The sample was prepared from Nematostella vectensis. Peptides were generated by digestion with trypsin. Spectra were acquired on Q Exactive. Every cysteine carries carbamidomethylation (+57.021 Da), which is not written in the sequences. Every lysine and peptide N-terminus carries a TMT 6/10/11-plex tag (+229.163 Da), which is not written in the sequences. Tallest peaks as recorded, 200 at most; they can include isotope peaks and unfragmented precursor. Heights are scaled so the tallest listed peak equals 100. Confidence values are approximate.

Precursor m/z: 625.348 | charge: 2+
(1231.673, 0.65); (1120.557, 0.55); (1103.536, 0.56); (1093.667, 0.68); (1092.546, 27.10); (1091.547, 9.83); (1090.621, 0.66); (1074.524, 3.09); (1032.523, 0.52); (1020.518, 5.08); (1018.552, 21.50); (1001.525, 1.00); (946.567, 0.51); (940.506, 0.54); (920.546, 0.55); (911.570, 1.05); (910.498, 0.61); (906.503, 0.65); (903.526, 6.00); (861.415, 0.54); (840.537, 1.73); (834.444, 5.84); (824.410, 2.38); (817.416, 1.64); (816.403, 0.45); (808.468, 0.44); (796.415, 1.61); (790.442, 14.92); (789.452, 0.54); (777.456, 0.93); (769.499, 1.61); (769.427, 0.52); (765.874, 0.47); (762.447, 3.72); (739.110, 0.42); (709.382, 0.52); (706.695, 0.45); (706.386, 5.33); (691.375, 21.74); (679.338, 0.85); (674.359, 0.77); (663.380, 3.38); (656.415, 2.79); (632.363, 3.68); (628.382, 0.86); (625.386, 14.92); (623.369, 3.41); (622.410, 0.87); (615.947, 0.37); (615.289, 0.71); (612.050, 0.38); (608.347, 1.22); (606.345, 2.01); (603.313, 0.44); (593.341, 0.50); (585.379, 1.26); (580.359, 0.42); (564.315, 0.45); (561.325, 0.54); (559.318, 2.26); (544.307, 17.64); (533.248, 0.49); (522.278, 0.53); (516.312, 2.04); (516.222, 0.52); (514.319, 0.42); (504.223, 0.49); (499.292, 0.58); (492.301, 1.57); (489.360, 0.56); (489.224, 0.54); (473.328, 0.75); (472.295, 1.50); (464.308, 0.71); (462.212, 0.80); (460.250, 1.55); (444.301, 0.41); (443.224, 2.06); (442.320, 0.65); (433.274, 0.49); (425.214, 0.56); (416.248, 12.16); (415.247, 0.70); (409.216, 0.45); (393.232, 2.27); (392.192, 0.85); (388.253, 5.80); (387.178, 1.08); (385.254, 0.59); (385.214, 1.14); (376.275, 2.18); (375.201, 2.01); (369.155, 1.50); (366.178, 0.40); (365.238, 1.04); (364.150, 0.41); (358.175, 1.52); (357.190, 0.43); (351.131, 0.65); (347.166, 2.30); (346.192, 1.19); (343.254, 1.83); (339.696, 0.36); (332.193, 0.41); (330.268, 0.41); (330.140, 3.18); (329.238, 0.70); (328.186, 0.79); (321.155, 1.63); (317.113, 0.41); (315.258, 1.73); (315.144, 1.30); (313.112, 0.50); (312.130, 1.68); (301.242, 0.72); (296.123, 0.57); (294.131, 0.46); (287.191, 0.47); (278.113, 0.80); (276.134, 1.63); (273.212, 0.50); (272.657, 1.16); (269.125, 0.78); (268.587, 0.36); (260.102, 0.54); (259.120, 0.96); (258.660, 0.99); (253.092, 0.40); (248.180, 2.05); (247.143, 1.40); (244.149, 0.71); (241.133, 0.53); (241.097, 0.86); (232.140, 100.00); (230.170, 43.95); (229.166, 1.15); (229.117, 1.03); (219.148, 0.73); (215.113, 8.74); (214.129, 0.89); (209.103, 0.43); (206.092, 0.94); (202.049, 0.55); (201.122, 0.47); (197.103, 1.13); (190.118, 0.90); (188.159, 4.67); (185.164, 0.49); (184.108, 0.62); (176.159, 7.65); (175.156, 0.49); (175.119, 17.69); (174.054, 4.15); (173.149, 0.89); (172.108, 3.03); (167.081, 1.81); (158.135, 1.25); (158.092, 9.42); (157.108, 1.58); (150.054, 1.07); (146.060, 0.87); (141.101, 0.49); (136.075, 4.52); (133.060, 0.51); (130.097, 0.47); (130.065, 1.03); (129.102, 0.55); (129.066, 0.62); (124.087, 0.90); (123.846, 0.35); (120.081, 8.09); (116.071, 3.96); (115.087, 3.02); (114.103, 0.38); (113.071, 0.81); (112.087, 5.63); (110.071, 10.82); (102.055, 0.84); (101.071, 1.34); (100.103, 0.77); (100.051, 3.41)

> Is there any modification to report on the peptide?
None to report.

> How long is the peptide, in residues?
8 residues long.

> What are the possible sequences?
1) WQFVLDGR (prob. 99%)

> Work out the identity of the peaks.
  101.071 immonium Q
  112.087 immonium R-NH3
  120.081 immonium F
  157.108 y1-H2O
  158.092 y1-NH3
  175.119 y1
  201.122 internal-LD-CO
  214.129 y2-H2O
  215.113 y2-NH3
  219.148 internal-FV-CO
  229.117 internal-LD
  230.170 intact tag
  232.140 y2
  247.143 internal-FV
  276.134 internal-QF
  328.186 internal-VLD
  330.140 y3-NH3
  347.166 y3
  375.201 internal-QFV
  388.253 a1
  409.216 y7-NH3++
  416.248 b1
  443.224 y4-NH3
  460.250 y4
  516.312 a2
  544.307 b2
  559.318 y5
  663.380 a3
  691.375 b3
  706.386 y6
  762.447 a4
  790.442 b4
  817.416 y7-NH3
  834.444 y7
  903.526 b5
  1001.525 b6-NH3
  1018.552 b6